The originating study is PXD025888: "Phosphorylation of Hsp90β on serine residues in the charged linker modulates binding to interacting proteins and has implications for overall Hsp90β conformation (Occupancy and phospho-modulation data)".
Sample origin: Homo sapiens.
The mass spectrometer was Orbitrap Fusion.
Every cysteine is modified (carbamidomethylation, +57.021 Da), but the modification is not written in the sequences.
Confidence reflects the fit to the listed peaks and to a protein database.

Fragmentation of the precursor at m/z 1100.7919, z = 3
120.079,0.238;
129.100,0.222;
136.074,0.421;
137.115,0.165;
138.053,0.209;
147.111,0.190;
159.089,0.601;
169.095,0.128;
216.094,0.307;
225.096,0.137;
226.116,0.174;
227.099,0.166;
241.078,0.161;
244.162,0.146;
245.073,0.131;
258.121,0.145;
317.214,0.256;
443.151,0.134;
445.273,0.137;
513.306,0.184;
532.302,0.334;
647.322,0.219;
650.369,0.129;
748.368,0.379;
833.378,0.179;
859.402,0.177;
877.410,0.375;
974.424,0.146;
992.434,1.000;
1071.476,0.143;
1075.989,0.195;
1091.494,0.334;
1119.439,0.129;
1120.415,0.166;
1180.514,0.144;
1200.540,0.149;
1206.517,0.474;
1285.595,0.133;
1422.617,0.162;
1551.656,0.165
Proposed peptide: no confident match
Measured neutral mass: 3299.354 Da